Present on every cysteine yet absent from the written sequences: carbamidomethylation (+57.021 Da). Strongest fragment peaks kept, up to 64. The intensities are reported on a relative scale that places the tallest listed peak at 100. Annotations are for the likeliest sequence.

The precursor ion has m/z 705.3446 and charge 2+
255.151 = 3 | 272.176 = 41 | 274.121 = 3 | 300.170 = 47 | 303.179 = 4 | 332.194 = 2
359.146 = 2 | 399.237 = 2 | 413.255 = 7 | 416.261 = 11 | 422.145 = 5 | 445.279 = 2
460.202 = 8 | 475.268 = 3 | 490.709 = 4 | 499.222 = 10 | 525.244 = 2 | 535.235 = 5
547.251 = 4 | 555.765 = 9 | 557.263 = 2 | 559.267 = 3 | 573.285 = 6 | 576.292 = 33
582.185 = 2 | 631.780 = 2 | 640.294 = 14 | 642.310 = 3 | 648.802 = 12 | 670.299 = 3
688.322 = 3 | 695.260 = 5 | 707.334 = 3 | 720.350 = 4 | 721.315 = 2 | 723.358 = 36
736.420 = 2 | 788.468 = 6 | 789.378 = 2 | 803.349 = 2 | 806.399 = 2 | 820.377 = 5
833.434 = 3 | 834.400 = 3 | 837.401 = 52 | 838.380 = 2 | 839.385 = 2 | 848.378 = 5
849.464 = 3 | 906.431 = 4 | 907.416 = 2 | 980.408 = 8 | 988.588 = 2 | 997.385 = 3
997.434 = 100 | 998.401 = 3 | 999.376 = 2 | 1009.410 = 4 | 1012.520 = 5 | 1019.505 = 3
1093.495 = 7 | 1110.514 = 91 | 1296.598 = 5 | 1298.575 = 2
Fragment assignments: 303.18: y2 +QR; 416.26: y3 +L; 576.29: y4 +C; 723.36: y5 +F; 837.40: y6 +N; 997.43: y7 +C; 499.22: y7²⁺; 1110.51: y8 +I; 555.77: y8²⁺; 1296.60: y9 +W; 648.80: y9²⁺; 300.17: b2 +IW; 413.26: b3 +I; 573.29: b4 +C; 834.40: b6 +NF; 399.24: y3-NH3; 559.27: y4-NH3; 820.38: y6-NH3; 980.41: y7-NH3; 490.71: y7-NH3²⁺; 1093.50: y8-NH3; 547.25: y8-NH3²⁺; 640.29: y9-NH3²⁺; 670.30: b5-NH3; 272.18: a2; 806.40: a6; 274.12: internal IC; 460.20: internal WIC; 535.24: internal ICNF
Best hit: IWICNFCLQR - 65%; alternatively LWICNFCLQR - 35%
Observed mass: 1408.675 Da

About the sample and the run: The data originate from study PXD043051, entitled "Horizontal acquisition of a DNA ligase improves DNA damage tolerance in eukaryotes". The sample material stems from Adineta vaga. Conditions of this sample: material: whole animal soluble protein extract. Protease for the digest: trypsin. Recorded on timsTOF Pro.